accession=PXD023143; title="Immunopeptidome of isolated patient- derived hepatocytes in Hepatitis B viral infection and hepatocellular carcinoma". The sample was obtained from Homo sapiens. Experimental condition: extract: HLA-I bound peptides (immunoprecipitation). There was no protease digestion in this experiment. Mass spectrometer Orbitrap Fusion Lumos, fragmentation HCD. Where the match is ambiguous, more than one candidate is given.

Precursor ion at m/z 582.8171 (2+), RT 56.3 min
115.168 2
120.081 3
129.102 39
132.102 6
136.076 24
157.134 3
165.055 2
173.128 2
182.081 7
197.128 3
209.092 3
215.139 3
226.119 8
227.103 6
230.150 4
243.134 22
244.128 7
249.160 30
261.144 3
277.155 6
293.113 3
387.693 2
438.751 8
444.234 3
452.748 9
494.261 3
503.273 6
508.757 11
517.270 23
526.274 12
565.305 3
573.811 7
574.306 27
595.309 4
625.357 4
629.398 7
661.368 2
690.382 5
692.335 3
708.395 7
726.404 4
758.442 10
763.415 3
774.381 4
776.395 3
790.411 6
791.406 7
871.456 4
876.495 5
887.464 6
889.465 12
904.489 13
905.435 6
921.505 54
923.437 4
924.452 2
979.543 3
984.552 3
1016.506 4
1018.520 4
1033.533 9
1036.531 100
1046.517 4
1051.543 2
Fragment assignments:
132.102 → y1
136.076 → Imm-Y
226.119 → b2-H2O
227.103 → b2-NH3
243.134 → y2-H2O
244.128 → b2
261.144 → y2
293.113 → internal YE
387.693 → b6-NH3 2+
444.234 → b7-NH3 2+
452.748 → b7 2+
508.757 → b8-NH3 2+
517.270 → b8 2+
573.811 → precursor-H2O 2+
574.306 → precursor-NH3 2+
629.398 → y5
692.335 → b5
758.442 → y6
763.415 → a6
774.381 → b6-NH3
791.406 → b6
876.495 → a7
887.464 → b7-NH3
904.489 → b7
921.505 → y7
1016.506 → b8-NH3
1018.520 → y8-H2O
1033.533 → b8
1036.531 → y8
Leading candidate: KDYERVLEL
Confidence: confident, 99%
Also possible: none
PTMs: none
Chemical formula: C52H85N13O17
Monoisotopic mass: 1163.6186 Da
Error: +0.9 ppm
Explained intensity: 64%
Backbone bonds with an ion: 8 of 8
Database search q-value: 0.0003
Organism: Homo sapiens
Neutral mass: 1163.620 Da
Order not shown by the fragments: none
Likely interfering peptide: YIYTTKTLY/2 at m/z 583.31, with y1 182.081, b2 277.155, y5 625.357, y6 726.404, b7 871.456, y7 889.465